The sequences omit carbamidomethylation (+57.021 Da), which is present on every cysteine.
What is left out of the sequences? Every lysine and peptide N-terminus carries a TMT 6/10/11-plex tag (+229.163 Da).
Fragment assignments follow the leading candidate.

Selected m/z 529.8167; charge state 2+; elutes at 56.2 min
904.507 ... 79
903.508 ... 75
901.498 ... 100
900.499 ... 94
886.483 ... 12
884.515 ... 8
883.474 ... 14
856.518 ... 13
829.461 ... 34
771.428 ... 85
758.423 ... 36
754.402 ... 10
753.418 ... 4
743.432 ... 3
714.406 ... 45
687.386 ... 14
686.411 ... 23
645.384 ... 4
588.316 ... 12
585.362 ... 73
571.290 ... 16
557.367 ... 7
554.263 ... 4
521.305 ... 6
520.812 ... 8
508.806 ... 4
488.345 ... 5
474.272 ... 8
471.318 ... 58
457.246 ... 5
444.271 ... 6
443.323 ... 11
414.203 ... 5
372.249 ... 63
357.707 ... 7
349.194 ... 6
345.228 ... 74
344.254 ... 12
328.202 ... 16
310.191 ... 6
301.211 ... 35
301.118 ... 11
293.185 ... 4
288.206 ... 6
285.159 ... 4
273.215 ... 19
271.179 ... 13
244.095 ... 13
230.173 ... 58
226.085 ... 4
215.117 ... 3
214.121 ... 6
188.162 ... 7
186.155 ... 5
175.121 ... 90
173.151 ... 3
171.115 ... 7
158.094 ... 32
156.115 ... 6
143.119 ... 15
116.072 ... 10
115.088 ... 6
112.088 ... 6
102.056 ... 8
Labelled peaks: 175.121 [y(1)]; 288.206 [y(2)]; 345.228 [y(3)]; 474.272 [y(4)]; 588.316 [y(5)]; 687.386 [y(6)]; 758.423 [y(7)]; 301.211 [b(1)]; 372.249 [b(2)]; 471.318 [b(3)]; 585.362 [b(4)]; 714.406 [b(5)]; 771.428 [b(6)]; 884.515 [b(7)]; 158.094 [y(1)-NH3]; 271.179 [y(2)-NH3]; 328.202 [y(3)-NH3]; 457.246 [y(4)-NH3]; 571.290 [y(5)-NH3]; 753.418 [b(6)-H2O]; 754.402 [b(6)-NH3]; 273.215 [a(1)]; 344.254 [a(2)]; 443.323 [a(3)]; 557.367 [a(4)]; 686.411 [a(5)]; 743.432 [a(6)]; 856.518 [a(7)]; 520.812 [p-H2O^2]; 521.305 [p-NH3^2]; 143.119 [internal-AV-CO]; 171.115 [internal-AV]; 214.121 [internal-VN]; 226.085 [internal-NE-H2O]; 244.095 [internal-NE]; 285.159 [internal-AVN]; 301.118 [internal-NEG]; 414.203 [internal-AVNE]; 102.056 [imm E]; 112.088 [imm R-NH3]; 230.173 [tag ion]
Putative peptide: AAVNEGLR
ID confidence: 0.99
Lower-ranked matches: none
Modifications: only the fixed ones
Molecular formula: C42[13C]4H80N13[15N]O14
Calculated mass: 1057.6083 Da
Source protein: Nucleoid-associated protein Dhaf_0051 (Dhaf_0051, B8FY15)
Protein's organism: Desulfitobacterium hafniense

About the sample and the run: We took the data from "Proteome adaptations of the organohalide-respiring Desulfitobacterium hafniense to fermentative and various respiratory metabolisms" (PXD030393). The biological material was derived from Desulfitobacterium hafniense DCB-2. Sample details: strain: DCB-2; material: cells; extract: OFF-Gel peptide fraction; fraction: 05. The digest was prepared with trypsin. These are HCD spectra acquired on Orbitrap Fusion Lumos.